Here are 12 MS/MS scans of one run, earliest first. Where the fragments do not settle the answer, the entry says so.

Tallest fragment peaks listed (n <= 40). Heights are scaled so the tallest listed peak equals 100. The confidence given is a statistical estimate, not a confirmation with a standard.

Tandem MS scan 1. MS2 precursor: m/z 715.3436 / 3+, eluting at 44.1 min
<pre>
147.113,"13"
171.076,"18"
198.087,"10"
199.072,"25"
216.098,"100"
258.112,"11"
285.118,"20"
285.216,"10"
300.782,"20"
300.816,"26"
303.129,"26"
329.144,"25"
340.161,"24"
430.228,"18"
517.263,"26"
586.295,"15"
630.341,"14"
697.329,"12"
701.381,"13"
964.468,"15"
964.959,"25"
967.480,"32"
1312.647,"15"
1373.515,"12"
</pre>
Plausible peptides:
#1 TNSAETVESEKHEALSGPEK isolated at M+1 | good
Molecular formula: C88H143N25O37
Matched intensity: 59%
Measured neutral mass: 2143.009 Da (M+1 peak)
Fragment matches: 147.113 -> y1, 198.087 -> b2-H2O, 199.072 -> b2-NH3, 216.098 -> b2, 285.118 -> b3-H2O, 303.129 -> b3, 430.228 -> y4, 517.263 -> y5, 630.341 -> y6, 701.381 -> y7, 964.468 -> y18^2, 967.480 -> y9

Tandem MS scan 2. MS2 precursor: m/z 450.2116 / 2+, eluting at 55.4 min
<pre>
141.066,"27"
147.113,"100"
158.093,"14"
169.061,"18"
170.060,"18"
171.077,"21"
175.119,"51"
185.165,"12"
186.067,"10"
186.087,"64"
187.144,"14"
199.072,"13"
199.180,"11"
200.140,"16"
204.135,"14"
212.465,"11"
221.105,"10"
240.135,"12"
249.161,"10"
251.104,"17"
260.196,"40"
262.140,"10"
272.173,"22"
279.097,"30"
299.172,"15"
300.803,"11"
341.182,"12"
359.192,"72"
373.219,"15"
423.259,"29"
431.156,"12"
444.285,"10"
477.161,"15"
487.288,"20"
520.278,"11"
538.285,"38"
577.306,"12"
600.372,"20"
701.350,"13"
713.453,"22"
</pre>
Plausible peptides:
#1 [Glu->pyro-Glu]-ESYDYLK | fair
Measured neutral mass: 898.409 Da
Fragment matches: 147.113 -> y1, 171.077 -> a2, 199.072 -> b2, 260.196 -> y2, 423.259 -> y3, 477.161 -> b4, 520.278 -> y4-H2O, 538.285 -> y4, 701.350 -> y5

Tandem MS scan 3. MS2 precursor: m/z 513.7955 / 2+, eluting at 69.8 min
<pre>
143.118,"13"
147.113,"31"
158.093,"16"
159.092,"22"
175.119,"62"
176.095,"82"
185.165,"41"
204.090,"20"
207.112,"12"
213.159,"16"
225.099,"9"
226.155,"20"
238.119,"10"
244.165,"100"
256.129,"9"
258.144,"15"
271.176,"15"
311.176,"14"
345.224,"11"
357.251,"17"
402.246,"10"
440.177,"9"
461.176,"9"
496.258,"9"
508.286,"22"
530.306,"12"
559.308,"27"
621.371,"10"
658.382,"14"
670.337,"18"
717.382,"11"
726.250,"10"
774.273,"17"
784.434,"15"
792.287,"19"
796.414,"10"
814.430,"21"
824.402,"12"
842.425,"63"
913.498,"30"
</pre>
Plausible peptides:
#1 LVS[Dehydrated]SVSDLPK | tentative
#2 LVSS[Dehydrated]VSDLPK | tentative
Measured neutral mass: 1025.576 Da
Fragment matches for the leading candidate: 147.113 -> y1, 185.165 -> a2, 213.159 -> b2, 226.155 -> y2-H2O, 238.119 -> int(VS[Dehydrated]S-H2O), 244.165 -> y2, 256.129 -> int(VS[Dehydrated]S), 357.251 -> y3, 559.308 -> y5, 658.382 -> y6, 670.337 -> b7, 796.414 -> y8-H2O, 814.430 -> y8, 913.498 -> y9

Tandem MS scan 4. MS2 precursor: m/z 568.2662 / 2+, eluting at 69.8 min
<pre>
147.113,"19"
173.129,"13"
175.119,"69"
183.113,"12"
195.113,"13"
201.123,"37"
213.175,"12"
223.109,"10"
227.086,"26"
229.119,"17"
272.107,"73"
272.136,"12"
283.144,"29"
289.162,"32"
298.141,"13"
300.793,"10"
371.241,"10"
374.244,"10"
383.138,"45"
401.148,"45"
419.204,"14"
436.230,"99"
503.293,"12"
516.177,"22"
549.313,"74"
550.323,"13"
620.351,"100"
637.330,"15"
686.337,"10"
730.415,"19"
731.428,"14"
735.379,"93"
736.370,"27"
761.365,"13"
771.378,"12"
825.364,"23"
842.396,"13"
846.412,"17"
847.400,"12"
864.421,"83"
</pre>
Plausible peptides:
#1 C[Pyro-carbamidomethyl]KEDAIFNR | fair
Measured neutral mass: 1134.518 Da
Fragment matches: 175.119 -> y1, 272.107 -> b2, 272.136 -> y2-NH3, 289.162 -> y2, 383.138 -> b3-H2O, 401.148 -> b3, 419.204 -> y3-NH3, 436.230 -> y3, 516.177 -> b4, 549.313 -> y4, 620.351 -> y5, 735.379 -> y6, 846.412 -> y7-H2O, 847.400 -> y7-NH3, 864.421 -> y7

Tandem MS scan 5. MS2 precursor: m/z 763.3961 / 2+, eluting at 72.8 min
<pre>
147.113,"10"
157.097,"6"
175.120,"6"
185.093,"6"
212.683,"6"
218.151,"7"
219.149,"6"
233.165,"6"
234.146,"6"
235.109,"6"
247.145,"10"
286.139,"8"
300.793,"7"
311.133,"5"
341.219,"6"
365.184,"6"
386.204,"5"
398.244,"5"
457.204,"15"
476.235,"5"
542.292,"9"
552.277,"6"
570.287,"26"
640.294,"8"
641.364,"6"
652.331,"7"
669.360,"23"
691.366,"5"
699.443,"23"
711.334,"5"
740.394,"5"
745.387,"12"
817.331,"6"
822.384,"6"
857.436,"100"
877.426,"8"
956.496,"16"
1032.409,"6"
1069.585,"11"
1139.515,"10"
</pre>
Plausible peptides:
#1 PSSGQLVPGGVAEEAK | good
Molecular formula: C65H108N18O24
Matched intensity: 62%
Measured neutral mass: 1524.778 Da
Specificity: one end was not made by the enzyme
Fragment matches: 147.113 -> y1, 157.097 -> a2, 185.093 -> b2, 218.151 -> y2, 311.133 -> b4-H2O, 341.219 -> int(QLV), 386.204 -> int(SGQL), 457.204 -> b5, 476.235 -> y4, 542.292 -> a6, 552.277 -> b6-H2O, 570.287 -> b6, 641.364 -> a7, 652.331 -> b7-NH3, 669.360 -> b7, 857.436 -> y9, 956.496 -> y10, 1069.585 -> y11

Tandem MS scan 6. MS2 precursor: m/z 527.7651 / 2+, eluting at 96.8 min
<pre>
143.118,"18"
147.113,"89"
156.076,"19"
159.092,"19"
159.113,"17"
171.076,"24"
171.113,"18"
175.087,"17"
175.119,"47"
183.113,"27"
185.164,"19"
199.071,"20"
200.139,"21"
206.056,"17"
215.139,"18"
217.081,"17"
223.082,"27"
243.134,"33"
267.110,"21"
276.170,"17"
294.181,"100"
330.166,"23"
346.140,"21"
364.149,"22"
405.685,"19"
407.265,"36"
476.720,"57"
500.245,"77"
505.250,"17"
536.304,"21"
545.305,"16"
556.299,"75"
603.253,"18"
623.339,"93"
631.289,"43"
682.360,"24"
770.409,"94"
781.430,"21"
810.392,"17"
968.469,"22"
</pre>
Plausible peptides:
#1 NST[Dehydrated]FSELFK | tentative
#2 NS[Dehydrated]TFSELFK | speculative
Measured neutral mass: 1053.516 Da
Fragment matches for the leading candidate: 147.113 -> y1, 267.110 -> b3-H2O, 276.170 -> y2-H2O, 294.181 -> y2, 330.166 -> int(SEL), 346.140 -> int(FSE-H2O), 364.149 -> int(FSE), 407.265 -> y3, 536.304 -> y4, 623.339 -> y5, 770.409 -> y6

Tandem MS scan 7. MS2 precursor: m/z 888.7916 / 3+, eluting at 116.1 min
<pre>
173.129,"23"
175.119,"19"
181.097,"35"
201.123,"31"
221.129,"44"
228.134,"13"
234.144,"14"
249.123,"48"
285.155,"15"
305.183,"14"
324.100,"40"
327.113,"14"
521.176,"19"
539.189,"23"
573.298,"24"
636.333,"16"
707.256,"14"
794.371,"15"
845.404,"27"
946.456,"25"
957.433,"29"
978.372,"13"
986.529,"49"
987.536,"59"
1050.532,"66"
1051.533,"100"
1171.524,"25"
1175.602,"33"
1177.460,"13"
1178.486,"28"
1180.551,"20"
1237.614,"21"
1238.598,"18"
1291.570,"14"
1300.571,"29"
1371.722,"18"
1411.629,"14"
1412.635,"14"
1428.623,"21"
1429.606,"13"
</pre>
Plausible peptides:
#1 VGEALVSH[Carbamidomethyl]PEVPVISFTGSQPTAER | speculative
Measured neutral mass: 2663.353 Da
Fragment matches: 175.119 -> y1, 573.298 -> y5, 845.404 -> y8, 946.456 -> y9, 1175.602 -> b11, 1180.551 -> y11, 1371.722 -> b13

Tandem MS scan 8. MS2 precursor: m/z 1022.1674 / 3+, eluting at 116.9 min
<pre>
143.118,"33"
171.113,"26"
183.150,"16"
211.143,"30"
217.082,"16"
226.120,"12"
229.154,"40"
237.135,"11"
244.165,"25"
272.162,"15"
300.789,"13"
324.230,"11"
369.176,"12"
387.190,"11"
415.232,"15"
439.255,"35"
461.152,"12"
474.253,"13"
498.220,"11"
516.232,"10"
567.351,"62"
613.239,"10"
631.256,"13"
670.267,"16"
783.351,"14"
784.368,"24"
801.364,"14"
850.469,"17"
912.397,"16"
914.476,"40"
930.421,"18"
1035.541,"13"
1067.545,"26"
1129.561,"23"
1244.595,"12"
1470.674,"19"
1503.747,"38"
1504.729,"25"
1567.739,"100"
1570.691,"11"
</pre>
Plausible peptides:
#1 GLTDEDGLEPIIDKPPEDSQPLEM[Oxidation]VGPR isolated at M+1 | good
Molecular formula: C131H211N33O49S
Matched intensity: 83%
Measured neutral mass: 3063.480 Da (M+1 peak)
Fragment matches: 143.118 -> a2, 171.113 -> b2, 183.150 -> int(PI-CO), 211.143 -> int(PI), 217.082 -> int(TD), 226.120 -> int(QP), 244.165 -> a3, 272.162 -> b3, 324.230 -> int(PII), 369.176 -> b4-H2O, 387.190 -> b4, 439.255 -> int(PIID), 461.152 -> int(TDED), 498.220 -> b5-H2O, 516.232 -> b5, 567.351 -> int(PIIDK), 613.239 -> b6-H2O, 631.256 -> b6, 670.267 -> b7-H2O, 783.351 -> b8-H2O, 784.368 -> y14^2, 801.364 -> b8, 912.397 -> b9-H2O, 914.476 -> y8, 930.421 -> b9, 1035.541 -> y19-CH4SO^2, 1067.545 -> y19^2, 1129.561 -> y10, 1244.595 -> y11, 1470.674 -> y13, 1503.747 -> y27^2, 1567.739 -> y14

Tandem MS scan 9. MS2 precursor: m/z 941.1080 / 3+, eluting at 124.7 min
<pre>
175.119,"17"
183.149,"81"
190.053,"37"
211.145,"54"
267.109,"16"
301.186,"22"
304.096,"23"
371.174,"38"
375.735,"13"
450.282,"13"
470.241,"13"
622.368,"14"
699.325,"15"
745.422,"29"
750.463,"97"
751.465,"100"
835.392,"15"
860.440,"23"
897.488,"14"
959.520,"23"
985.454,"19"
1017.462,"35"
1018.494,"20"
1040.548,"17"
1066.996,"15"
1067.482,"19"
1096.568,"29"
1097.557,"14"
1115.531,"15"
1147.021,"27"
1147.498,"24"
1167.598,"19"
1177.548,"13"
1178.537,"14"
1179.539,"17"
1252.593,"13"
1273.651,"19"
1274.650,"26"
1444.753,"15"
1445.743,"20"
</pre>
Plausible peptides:
#1 VSMPIC[Carbamidomethyl]VGATAM[Oxidation]QC[Carbamidomethyl]MAHVDGELATVR isolated at M+1 | tentative
#2 VSMPIC[Carbamidomethyl]VGATAMQC[Carbamidomethyl]M[Oxidation]AHVDGELATVR isolated at M+1 | tentative
Measured neutral mass: 2820.302 Da (M+1 peak)
Fragment matches for the leading candidate: 175.119 -> y1, 371.174 -> int(PIC[Carbamidomethyl]), 470.241 -> int(PIC[Carbamidomethyl]V), 745.422 -> y7, 860.440 -> y8, 959.520 -> y9, 1017.462 -> y19^2, 1066.996 -> y20^2, 1096.568 -> y10, 1147.021 -> y21^2, 1167.598 -> y11

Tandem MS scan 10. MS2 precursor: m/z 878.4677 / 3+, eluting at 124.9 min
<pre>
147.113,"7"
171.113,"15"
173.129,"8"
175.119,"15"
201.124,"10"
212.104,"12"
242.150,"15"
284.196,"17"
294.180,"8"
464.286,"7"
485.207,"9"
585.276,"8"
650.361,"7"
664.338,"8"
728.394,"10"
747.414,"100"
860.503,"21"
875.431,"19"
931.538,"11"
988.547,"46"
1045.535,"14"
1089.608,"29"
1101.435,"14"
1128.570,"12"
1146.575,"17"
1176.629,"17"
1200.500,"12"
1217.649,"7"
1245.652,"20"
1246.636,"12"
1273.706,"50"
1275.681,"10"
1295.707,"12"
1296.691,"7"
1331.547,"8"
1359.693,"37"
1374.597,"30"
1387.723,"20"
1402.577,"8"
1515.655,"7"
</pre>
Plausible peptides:
#1 IREESLM[Oxidation]LGTVNPSTGALPFQSLR isolated at M+1 | firm
Molecular formula: C114H190N32O37S
Matched intensity: 73%
Measured neutral mass: 2632.381 Da (M+1 peak)
Fragment matches: 171.113 -> int(LG), 173.129 -> int(SL-CO), 175.119 -> y1, 201.124 -> int(SL), 212.104 -> int(NP), 242.150 -> int(GAL), 650.361 -> y5, 728.394 -> b6, 747.414 -> y6, 860.503 -> y7, 875.431 -> b7, 931.538 -> y8, 988.547 -> y9, 1045.535 -> b9, 1089.608 -> y10, 1128.570 -> b10-H2O, 1146.575 -> b10, 1176.629 -> y11, 1217.649 -> a11, 1245.652 -> b11, 1273.706 -> y12, 1359.693 -> b12, 1387.723 -> y13

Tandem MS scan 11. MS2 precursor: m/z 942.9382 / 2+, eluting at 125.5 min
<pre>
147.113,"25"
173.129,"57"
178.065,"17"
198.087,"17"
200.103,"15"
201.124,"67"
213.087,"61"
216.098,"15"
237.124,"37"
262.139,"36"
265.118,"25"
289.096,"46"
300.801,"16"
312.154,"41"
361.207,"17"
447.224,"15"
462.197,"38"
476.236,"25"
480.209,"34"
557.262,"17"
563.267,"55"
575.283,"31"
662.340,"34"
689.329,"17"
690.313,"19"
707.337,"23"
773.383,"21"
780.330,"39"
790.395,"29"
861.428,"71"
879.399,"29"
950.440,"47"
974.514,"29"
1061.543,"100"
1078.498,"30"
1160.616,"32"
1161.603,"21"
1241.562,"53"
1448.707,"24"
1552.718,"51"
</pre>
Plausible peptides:
#1 SLMPDVYQAVC[Carbamidomethyl]EGTWK isolated at M+1 | firm
Molecular formula: C83H126N20O26S2
Matched intensity: 32%
Measured neutral mass: 1883.862 Da (M+1 peak)
Fragment matches: 147.113 -> y1, 173.129 -> a2, 201.124 -> b2, 312.154 -> int(PDV), 780.330 -> y6, 879.399 -> y7, 950.440 -> y8, 1078.498 -> y9, 1241.562 -> y10, 1552.718 -> y13

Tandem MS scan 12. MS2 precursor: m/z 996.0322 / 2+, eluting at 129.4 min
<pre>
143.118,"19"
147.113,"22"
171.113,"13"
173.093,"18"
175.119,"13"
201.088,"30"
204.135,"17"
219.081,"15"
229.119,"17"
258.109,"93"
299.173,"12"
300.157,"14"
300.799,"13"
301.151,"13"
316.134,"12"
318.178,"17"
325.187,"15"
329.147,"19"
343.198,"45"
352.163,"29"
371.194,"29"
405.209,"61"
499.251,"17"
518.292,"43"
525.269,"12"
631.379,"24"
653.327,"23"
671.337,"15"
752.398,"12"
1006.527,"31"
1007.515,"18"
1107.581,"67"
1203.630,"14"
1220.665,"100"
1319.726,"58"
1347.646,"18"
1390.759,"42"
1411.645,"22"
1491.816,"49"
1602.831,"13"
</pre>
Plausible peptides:
#1 AEGLQTAVLTNNFLLSNGK isolated at M+1 | firm
Molecular formula: C87H144N24O29
Matched intensity: 81%
Measured neutral mass: 1990.050 Da (M+1 peak)
Fragment matches: 143.118 -> int(GL-CO), 147.113 -> y1, 171.113 -> int(GL), 173.093 -> a2, 201.088 -> b2, 204.135 -> y2, 258.109 -> b3, 299.173 -> int(GLQ), 300.157 -> int(EGL), 301.151 -> y3-NH3, 318.178 -> y3, 343.198 -> a4, 371.194 -> b4, 405.209 -> y4, 499.251 -> b5, 518.292 -> y5, 631.379 -> y6, 653.327 -> b7-H2O, 671.337 -> b7, 752.398 -> b8-H2O, 1006.527 -> y9, 1107.581 -> y10, 1203.630 -> y11-NH3, 1220.665 -> y11, 1319.726 -> y12, 1390.759 -> y13, 1491.816 -> y14

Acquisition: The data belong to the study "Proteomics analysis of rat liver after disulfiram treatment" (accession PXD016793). Taxon: Rattus norvegicus. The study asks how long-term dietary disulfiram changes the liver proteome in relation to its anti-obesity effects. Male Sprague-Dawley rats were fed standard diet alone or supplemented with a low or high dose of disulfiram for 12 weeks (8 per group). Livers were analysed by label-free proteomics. The sample: strain: Sprague-Dawley; material: liver; treatment: none (standard diet alone); dose: 0 mg/kg body weight; medium: standard diet; time: 12 weeks. For digestion, trypsin was used. MS/MS on Q Exactive, fragmentation by HCD.